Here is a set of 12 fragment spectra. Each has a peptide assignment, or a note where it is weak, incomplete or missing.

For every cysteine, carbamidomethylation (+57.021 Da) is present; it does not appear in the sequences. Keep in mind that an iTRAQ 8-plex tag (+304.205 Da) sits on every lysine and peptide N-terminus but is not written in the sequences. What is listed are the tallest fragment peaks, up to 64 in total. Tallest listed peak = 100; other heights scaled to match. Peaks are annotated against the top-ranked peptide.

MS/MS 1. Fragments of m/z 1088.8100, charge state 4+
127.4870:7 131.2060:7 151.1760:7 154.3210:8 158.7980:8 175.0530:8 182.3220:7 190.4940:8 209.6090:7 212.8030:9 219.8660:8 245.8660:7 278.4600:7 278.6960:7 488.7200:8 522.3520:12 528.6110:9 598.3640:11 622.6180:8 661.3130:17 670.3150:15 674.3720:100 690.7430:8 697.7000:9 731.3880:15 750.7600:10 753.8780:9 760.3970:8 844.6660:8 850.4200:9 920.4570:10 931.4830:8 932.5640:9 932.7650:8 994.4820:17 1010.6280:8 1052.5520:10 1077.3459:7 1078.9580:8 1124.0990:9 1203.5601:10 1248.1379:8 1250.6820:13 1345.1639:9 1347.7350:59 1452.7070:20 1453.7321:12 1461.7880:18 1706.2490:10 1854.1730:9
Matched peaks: [(522.3520, "y2 +AK"), (1250.6820, "y9"), (1347.7350, "y10 +P"), (674.3720, "y10^2"), (1461.7880, "y11 +N"), (731.3880, "y11^2"), (850.4200, "b5"), (994.4820, "b7 +SG"), (1452.7070, "b11")]
Leading candidate: NQDTSSGPFTLSVDTFEQFGLLSLNPPTSSEQVAK with an M+2 precursor, 50% or NQDTSSGPFTLSVDTFEQFGLLSLN(+0.98)PPTSSEQVAK with an M+1 precursor, 5%
Deamidation and a 13C precursor both add about 1 Da.

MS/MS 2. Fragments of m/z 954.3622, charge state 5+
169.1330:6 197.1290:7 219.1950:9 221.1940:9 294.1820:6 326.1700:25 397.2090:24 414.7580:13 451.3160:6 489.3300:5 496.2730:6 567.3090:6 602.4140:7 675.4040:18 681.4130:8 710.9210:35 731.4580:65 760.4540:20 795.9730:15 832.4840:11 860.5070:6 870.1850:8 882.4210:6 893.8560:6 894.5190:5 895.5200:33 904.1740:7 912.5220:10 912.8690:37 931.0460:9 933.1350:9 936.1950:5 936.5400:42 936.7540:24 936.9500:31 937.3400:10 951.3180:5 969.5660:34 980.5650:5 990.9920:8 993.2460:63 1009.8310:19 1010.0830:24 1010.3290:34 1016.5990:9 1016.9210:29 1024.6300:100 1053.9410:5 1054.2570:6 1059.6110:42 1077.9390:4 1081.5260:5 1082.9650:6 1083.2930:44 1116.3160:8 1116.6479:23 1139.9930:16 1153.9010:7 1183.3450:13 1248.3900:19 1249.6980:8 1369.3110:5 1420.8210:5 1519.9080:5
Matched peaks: [(451.3160, "y1 +K"), (681.4130, "y6^2"), (895.5200, "y10^2"), (832.4840, "y14^3"), (870.1850, "y15^3 +L"), (893.8560, "y16^3 +A"), (912.8690, "y17^3 +G"), (936.5400, "y18^3 +A"), (969.5660, "y19^3 +V"), (993.2460, "y20^3 +A"), (1016.9210, "y21^3 +A"), (1059.6110, "y22^3 +Q"), (1083.2930, "y23^3 +A"), (1116.3160, "y24^3 +V"), (1139.9930, "y25^3 +A"), (1248.3900, "y28^3 +PVE"), (489.3300, "b2 +IA"), (602.4140, "b3 +L"), (731.4580, "b4 +E"), (1024.6300, "b7 +PPV"), (1420.8210, "b11"), (1519.9080, "b12 +V"), (169.1330, "internal PV-CO"), (197.1290, "internal PV"), (294.1820, "internal PPV"), (326.1700, "internal PVE"), (397.2090, "internal PVEA"), (496.2730, "internal PVEAV"), (567.3090, "internal PVEAVA"), (1116.6479, "y24^3+i")]
Leading candidate: IALEPPVPVEAVAQAAVAGALGKTDSILDSYDKIK with an M+1 precursor, 98%
Theoretical neutral mass: 4765.7556 Da
Explained intensity: 63%
Source protein: NAD(P)-binding domain-containing protein (PTTT1_LOCUS37925, A0A8J9X9U8)

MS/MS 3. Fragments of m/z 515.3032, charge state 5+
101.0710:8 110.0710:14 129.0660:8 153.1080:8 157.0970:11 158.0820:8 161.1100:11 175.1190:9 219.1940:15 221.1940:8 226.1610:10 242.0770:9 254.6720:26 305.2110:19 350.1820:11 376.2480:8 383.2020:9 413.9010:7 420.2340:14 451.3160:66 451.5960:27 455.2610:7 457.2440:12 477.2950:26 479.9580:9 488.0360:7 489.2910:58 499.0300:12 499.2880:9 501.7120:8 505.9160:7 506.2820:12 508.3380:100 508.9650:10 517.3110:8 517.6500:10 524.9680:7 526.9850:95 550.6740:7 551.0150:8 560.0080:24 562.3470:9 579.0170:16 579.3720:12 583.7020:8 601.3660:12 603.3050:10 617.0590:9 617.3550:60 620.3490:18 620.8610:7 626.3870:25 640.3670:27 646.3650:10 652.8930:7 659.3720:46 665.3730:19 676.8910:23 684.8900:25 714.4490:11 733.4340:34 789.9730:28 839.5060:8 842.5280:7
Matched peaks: [(451.3160, "y1 +K"), (226.1610, "y1^2"), (508.3380, "y2 +G"), (254.6720, "y2^2"), (579.3720, "y3 +A"), (620.3490, "b8^2"), (413.9010, "b8^3"), (676.8910, "b9^2 +L"), (451.5960, "b9^3"), (733.4340, "b10^2 +L"), (489.2910, "b10^3"), (789.9730, "b11^2 +L"), (526.9850, "b11^3"), (839.5060, "b12^2 +V"), (560.0080, "b12^3"), (579.0170, "b13^3 +G"), (617.3550, "b14^3 +D"), (646.3650, "b15^3 +S"), (665.3730, "b16^3 +G"), (562.3470, "y3-NH3"), (129.0660, "internal GA"), (157.0970, "internal VG"), (101.0710, "immonium Q"), (110.0710, "immonium H"), (305.2110, "whole tag")]
Leading candidate: VLRQPM(+15.99)GHLLLVGDSGAGK, 65%

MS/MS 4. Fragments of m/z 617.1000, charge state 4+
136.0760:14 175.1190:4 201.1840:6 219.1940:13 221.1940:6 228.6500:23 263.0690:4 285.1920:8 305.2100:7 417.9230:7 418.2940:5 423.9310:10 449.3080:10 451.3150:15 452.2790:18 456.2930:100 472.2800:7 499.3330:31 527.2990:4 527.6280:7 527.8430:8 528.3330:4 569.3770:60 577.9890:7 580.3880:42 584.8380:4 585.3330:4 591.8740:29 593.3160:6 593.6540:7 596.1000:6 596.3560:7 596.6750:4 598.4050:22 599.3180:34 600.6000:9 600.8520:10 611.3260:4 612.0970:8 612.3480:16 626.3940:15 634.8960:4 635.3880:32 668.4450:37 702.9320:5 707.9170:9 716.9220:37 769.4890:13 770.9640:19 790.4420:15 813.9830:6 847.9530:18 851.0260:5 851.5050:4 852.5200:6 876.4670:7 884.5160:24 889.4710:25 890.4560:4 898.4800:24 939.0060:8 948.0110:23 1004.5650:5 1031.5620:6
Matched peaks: [(175.1190, "y1 +R"), (456.2930, "y4 +PAI"), (228.6500, "y4^2"), (569.3770, "y5 +L"), (285.1920, "y5^2"), (668.4450, "y6 +V"), (769.4890, "y7 +T"), (884.5160, "y8 +D"), (1031.5620, "y9 +M(+15.99)"), (452.2790, "b1 +F"), (499.3330, "b3^2 +LK"), (527.8430, "b4^2 +G"), (591.8740, "b5^2 +Q"), (635.3880, "b6^2 +S"), (716.9220, "b7^2 +Y"), (790.4420, "b8^2 +M(+15.99)"), (847.9530, "b9^2 +D"), (898.4800, "b10^2 +T"), (948.0110, "b11^2 +V"), (1004.5650, "b12^2 +L"), (626.3940, "b6-H2O^2"), (707.9170, "b7-H2O^2"), (889.4710, "b10-H2O^2"), (939.0060, "b11-H2O^2"), (600.6000, "precursor-CH4SO^4"), (612.0970, "precursor-H2O^4"), (612.3480, "precursor-NH3^4"), (263.0690, "internal M(+15.99)D"), (136.0760, "immonium Y"), (305.2100, "whole tag"), (600.8520, "precursor-CH4SO^4+i")]
Leading candidate: FLKGQSYM(+15.99)DTVLPAIR with an M+2 precursor, 99%
Theoretical neutral mass: 2462.3817 Da
Explained intensity: 68%
Source protein: Carboxypeptidase (PTTT1_LOCUS10704, A0A8J9SH65)

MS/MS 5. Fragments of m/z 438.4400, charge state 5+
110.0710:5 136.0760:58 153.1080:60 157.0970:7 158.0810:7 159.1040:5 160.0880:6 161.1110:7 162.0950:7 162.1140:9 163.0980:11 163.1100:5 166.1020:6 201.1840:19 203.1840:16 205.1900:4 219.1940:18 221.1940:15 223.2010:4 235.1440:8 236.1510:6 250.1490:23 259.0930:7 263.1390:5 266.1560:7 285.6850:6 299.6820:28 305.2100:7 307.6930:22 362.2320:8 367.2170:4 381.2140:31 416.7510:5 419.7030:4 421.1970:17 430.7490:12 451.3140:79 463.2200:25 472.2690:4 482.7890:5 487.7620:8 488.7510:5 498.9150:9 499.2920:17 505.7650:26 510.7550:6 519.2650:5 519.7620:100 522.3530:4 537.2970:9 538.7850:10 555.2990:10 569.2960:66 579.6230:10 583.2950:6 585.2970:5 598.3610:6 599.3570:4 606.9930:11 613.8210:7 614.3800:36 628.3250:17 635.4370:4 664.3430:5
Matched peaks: [(451.3140, "y1 +K"), (482.7890, "y5^2"), (613.8210, "y7^2 +DM(+15.99)"), (664.3430, "y8^2 +T"), (362.2320, "b1 +G"), (499.2920, "b2 +H"), (250.1490, "b2^2"), (598.3610, "b3 +V"), (299.6820, "b3^2"), (381.2140, "b4^2 +Y"), (430.7490, "b5^2 +V"), (538.7850, "b7^2 +TD"), (498.9150, "b10^3 +M(+15.99)DR"), (579.6230, "b12^3 +IE"), (472.2690, "b6-H2O^2"), (110.0710, "immonium H"), (136.0760, "immonium Y"), (305.2100, "whole tag")]
Leading candidate: GHVYVTDM(+15.99)DRIEK with an M+1 precursor, 99%
Theoretical neutral mass: 2186.1615 Da
Explained intensity: 34%
Source protein: E1 ubiquitin-activating enzyme (hUba1, B7G3Z1)

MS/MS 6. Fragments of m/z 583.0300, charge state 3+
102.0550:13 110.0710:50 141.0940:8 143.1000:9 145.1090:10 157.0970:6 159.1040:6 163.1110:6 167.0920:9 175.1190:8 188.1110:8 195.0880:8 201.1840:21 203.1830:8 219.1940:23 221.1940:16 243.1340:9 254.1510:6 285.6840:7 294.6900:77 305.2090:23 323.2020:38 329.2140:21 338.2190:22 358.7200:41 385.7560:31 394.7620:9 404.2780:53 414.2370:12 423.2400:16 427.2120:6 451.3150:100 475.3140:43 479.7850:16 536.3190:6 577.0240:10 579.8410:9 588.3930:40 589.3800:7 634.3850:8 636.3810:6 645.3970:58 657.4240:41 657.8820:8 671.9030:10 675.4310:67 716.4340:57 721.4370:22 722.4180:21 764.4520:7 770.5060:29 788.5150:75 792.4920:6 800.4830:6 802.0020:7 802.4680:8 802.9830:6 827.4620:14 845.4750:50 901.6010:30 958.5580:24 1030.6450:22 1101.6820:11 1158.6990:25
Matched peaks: [(451.3150, "y1 +K"), (294.6900, "y2^2 +H"), (645.3970, "y3 +G"), (323.2020, "y3^2"), (716.4340, "y4 +A"), (358.7200, "y4^2"), (845.4750, "y5 +E"), (423.2400, "y5^2"), (958.5580, "y6 +L"), (479.7850, "y6^2"), (536.3190, "y7^2 +L"), (579.8410, "y8^2 +S"), (636.3810, "y9^2 +L"), (671.9030, "y10^2 +A"), (404.2780, "b1 +V"), (475.3140, "b2 +A"), (588.3930, "b3 +L"), (675.4310, "b4 +S"), (788.5150, "b5 +L"), (901.6010, "b6 +L"), (1030.6450, "b7 +E"), (1101.6820, "b8 +A"), (1158.6990, "b9 +G"), (827.4620, "y5-H2O"), (414.2370, "y5-H2O^2"), (657.4240, "b4-H2O"), (770.5060, "b5-H2O"), (577.0240, "precursor-NH3^3"), (167.0920, "internal GH-CO"), (195.0880, "internal GH"), (243.1340, "internal LE"), (102.0550, "immonium E"), (110.0710, "immonium H"), (305.2090, "whole tag")]
Leading candidate: VALSLLEAGHK with an M+1 precursor, 99%
Theoretical neutral mass: 1745.0661 Da
Explained intensity: 76%
Source protein: NAD(P)-binding domain-containing protein (PTTT1_LOCUS31397, A0A8J9SAC1)

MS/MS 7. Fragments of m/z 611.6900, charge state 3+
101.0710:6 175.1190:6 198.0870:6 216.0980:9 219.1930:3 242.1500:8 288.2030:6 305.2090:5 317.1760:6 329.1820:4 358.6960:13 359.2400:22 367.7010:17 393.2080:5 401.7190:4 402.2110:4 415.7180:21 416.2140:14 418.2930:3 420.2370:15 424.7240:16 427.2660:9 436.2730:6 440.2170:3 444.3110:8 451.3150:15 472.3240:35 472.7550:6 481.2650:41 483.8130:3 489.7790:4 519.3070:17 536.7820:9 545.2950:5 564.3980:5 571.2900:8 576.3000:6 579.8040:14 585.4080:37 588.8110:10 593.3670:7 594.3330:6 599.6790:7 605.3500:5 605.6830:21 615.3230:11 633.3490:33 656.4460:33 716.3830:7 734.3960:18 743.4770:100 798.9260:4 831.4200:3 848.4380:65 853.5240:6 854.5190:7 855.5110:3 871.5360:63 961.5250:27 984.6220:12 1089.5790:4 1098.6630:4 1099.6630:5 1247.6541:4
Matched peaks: [(175.1190, "y1 +R"), (288.2030, "y2 +L"), (359.2400, "y3 +A"), (472.3240, "y4 +L"), (585.4080, "y5 +I"), (656.4460, "y6 +A"), (743.4770, "y7 +S"), (871.5360, "y8 +Q"), (436.2730, "y8^2"), (984.6220, "y9 +L"), (1098.6630, "y10 +N"), (420.2370, "b1 +D"), (519.3070, "b2 +V"), (633.3490, "b3 +N"), (734.3960, "b4 +T"), (848.4380, "b5 +N"), (961.5250, "b6 +L"), (1089.5790, "b7 +Q"), (1247.6541, "b9 +SA"), (853.5240, "y8-H2O"), (427.2660, "y8-H2O^2"), (483.8130, "y9-H2O^2"), (716.3830, "b4-H2O"), (831.4200, "b5-NH3"), (605.3500, "precursor-H2O^3"), (605.6830, "precursor-NH3^3"), (198.0870, "internal NT-H2O"), (216.0980, "internal NT"), (242.1500, "internal LQ"), (329.1820, "internal TNL"), (101.0710, "immonium Q"), (1099.6630, "y10+i")]
Leading candidate: DVNTNLQSAILALR with an M+1 precursor, 99%
Theoretical neutral mass: 1831.0470 Da
Explained intensity: 67%
Source protein: SEC7 domain-containing protein (Sec7D, B7G1F2)

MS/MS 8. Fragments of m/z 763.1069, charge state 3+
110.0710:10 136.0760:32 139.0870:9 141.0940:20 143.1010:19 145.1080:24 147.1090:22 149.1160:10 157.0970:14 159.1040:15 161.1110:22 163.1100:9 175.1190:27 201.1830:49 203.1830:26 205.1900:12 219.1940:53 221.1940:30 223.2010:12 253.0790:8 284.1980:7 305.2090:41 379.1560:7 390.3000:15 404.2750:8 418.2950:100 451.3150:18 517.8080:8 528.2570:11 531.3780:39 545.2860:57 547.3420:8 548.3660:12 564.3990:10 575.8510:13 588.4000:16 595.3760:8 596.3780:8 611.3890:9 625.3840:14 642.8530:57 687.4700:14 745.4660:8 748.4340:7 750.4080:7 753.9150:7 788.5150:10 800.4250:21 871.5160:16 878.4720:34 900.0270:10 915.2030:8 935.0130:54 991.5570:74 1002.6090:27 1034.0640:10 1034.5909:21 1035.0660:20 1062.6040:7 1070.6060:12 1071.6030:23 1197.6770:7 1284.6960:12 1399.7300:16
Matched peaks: [(175.1190, "y1 +R"), (545.2860, "y4 +PCL"), (1034.5909, "y6 +GK"), (517.8080, "y6^2"), (1197.6770, "y7 +Y"), (1284.6960, "y8 +S"), (642.8530, "y8^2"), (1399.7300, "y9 +D"), (800.4250, "y11^2 +TV"), (878.4720, "y13^2 +GV"), (935.0130, "y14^2 +I"), (418.2950, "b1 +I"), (531.3780, "b2 +I"), (588.4000, "b3 +G"), (687.4700, "b4 +V"), (788.5150, "b5 +T"), (1002.6090, "b7 +VD"), (871.5160, "b11^2"), (528.2570, "y4-NH3"), (991.5570, "b13-NH3^2"), (390.3000, "a1"), (157.0970, "internal GV"), (136.0760, "immonium Y"), (305.2090, "whole tag")]
Leading candidate: IIGVTVDSYGKPCLR with an M+1 precursor, 99%
Theoretical neutral mass: 2285.3027 Da
Explained intensity: 55%
Source protein: Glycine cleavage system P protein (GDCP, B7G5Z8)

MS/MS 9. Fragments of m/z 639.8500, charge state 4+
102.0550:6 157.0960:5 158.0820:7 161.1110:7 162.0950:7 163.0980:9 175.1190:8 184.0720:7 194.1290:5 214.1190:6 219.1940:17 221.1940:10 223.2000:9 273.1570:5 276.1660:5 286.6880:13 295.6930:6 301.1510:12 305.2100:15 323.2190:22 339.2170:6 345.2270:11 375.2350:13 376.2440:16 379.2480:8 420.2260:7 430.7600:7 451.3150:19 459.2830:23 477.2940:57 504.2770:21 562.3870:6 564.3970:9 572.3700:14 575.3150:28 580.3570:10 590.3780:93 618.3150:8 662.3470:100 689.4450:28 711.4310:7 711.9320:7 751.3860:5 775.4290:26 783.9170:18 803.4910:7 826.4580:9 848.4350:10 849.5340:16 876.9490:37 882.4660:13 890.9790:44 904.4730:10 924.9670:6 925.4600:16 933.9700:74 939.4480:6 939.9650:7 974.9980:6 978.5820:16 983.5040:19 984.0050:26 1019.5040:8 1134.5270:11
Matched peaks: [(175.1190, "y1 +R"), (276.1660, "y2 +T"), (375.2350, "y3 +V"), (504.2770, "y4 +E"), (575.3150, "y5 +A"), (662.3470, "y6 +S"), (775.4290, "y7 +I"), (904.4730, "y8 +E"), (1019.5040, "y9 +D"), (1134.5270, "y10 +D"), (783.9170, "y11^2 +K"), (848.4350, "y12^2 +E"), (876.9490, "y13^2 +G"), (933.9700, "y14^2 +N"), (983.5040, "y15^2 +V"), (477.2940, "b2 +AT"), (590.3780, "b3 +I"), (689.4450, "b4 +V"), (803.4910, "b5 +N"), (711.4310, "b8^2 +GEK"), (826.4580, "b10^2 +DD"), (890.9790, "b11^2 +E"), (924.9670, "y14-H2O^2"), (925.4600, "y14-NH3^2"), (974.9980, "y15-NH3^2"), (459.2830, "b2-H2O"), (572.3700, "b3-H2O"), (882.4660, "b11-NH3^2"), (562.3870, "a3"), (214.1190, "internal VN"), (102.0550, "immonium E"), (305.2100, "whole tag"), (711.9320, "b8^2+i"), (984.0050, "y15^2+i")]
Leading candidate: ATIVNGEKDDEISAEVTR with an M+1 precursor, 99%
Theoretical neutral mass: 2554.3700 Da
Explained intensity: 73%
Source protein: Nucleosome assembly protein (PTTT1_LOCUS4359, A0A8J9S2E6)

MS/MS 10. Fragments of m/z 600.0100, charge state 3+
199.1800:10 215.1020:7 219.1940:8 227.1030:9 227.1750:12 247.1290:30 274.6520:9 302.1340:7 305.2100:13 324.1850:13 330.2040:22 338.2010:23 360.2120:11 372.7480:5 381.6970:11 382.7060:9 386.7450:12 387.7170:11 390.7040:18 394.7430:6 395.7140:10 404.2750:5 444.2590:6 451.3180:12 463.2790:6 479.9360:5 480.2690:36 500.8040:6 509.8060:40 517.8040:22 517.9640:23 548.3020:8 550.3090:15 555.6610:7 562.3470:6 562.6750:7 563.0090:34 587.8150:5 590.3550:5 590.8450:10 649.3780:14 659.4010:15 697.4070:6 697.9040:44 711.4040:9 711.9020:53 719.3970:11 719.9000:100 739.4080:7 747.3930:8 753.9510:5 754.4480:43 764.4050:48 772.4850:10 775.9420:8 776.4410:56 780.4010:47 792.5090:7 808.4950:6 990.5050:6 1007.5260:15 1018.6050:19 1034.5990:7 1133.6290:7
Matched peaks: [(247.1290, "y2 +LD"), (360.2120, "y3 +L"), (792.5090, "y4 +K"), (1034.5990, "y6 +P(+15.99)E"), (517.8040, "y6^2"), (463.2790, "b2 +GT"), (550.3090, "b3 +S"), (649.3780, "b4 +V"), (764.4050, "b5 +D"), (719.9000, "b8^2 +P(+15.99)EK"), (776.4410, "b9^2 +L"), (302.1340, "internal SVD"), (305.2100, "whole tag")]
Leading candidate: GTSVDP(+15.99)EKLLD, 60%

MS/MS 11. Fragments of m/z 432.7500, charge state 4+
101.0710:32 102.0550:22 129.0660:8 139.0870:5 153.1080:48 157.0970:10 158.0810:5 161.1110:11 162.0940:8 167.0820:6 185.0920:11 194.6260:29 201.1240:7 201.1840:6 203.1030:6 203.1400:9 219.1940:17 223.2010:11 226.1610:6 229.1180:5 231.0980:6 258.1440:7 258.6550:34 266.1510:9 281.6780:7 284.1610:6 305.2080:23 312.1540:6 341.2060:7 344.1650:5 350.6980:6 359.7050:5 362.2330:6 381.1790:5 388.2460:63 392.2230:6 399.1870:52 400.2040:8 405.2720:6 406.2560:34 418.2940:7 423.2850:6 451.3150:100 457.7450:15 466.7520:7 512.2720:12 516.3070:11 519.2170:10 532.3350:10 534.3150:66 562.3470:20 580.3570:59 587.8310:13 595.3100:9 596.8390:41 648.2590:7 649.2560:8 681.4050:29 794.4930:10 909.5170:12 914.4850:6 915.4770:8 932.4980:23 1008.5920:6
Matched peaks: [(451.3150, "y1 +K"), (226.1610, "y1^2"), (580.3570, "y2 +E"), (681.4050, "y3 +T"), (341.2060, "y3^2"), (794.4930, "y4 +L"), (909.5170, "y5 +D"), (1008.5920, "y6 +V"), (596.8390, "y8^2 +PS"), (406.2560, "b1 +T"), (534.3150, "b2 +Q"), (932.4980, "b6"), (562.3470, "y2-H2O"), (281.6780, "y2-H2O^2"), (587.8310, "y8-H2O^2"), (516.3070, "b2-H2O"), (914.4850, "b6-H2O"), (915.4770, "b6-NH3"), (157.0970, "internal PS-CO"), (167.0820, "internal PS-H2O"), (185.0920, "internal PS"), (201.1240, "internal DL-CO"), (203.1030, "internal TE-CO"), (229.1180, "internal DL"), (231.0980, "internal TE"), (266.1510, "internal PSV-H2O"), (284.1610, "internal PSV"), (399.1870, "internal PSVD"), (512.2720, "internal PSVDL"), (101.0710, "immonium Q"), (102.0550, "immonium E")]
Leading candidate: TQPSVDLTEK with an M+2 precursor, 99%
Theoretical neutral mass: 1724.9770 Da
Explained intensity: 61%
Source protein: 40S ribosomal protein S8 (PTTT1_LOCUS1845, A0A8J9SD94)

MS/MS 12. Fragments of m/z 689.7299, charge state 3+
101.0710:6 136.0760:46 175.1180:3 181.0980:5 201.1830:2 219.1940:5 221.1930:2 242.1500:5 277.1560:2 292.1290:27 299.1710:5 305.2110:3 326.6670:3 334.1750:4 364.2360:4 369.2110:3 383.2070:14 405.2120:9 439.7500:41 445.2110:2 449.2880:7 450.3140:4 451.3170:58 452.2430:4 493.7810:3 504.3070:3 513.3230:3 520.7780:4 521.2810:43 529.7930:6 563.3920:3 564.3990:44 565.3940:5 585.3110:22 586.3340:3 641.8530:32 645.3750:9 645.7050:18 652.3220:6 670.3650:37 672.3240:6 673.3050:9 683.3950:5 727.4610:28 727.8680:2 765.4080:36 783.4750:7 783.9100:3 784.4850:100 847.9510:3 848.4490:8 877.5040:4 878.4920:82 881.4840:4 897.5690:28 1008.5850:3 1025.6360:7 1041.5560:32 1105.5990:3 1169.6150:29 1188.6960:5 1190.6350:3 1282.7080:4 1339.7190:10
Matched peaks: [(451.3170, "y1 +K"), (564.3990, "y2 +I"), (727.4610, "y3 +Y"), (364.2360, "y3^2"), (784.4850, "y4 +G"), (897.5690, "y5 +L"), (449.2880, "y5^2"), (1025.6360, "y6 +Q"), (513.3230, "y6^2"), (1188.6960, "y7 +Y"), (452.2430, "b1 +M(+15.99)"), (652.3220, "b3 +AE"), (765.4080, "b4 +I"), (878.4920, "b5 +L"), (1041.5560, "b6 +Y"), (1169.6150, "b7 +Q"), (1282.7080, "b8 +L"), (1339.7190, "b9 +G"), (586.3340, "y7-NH3^2"), (683.3950, "precursor-H2O^3"), (242.1500, "internal QL"), (277.1560, "internal LY"), (292.1290, "internal YQ"), (299.1710, "internal QLG"), (334.1750, "internal LGY"), (405.2120, "internal LYQ"), (101.0710, "immonium Q"), (136.0760, "immonium Y"), (305.2110, "whole tag")]
Leading candidate: M(+15.99)AEILYQLGYIK with an M+1 precursor, 99%
Theoretical neutral mass: 2065.1743 Da
Explained intensity: 65%
Source protein: Rubisco expression protein (cbbX, A0A6B9XT36)

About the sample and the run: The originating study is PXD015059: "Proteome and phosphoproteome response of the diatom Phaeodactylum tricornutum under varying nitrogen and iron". Origin (species): Phaeodactylum tricornutum. Proteins were subjected to digestion with trypsin. MS used: LTQ Orbitrap Velos.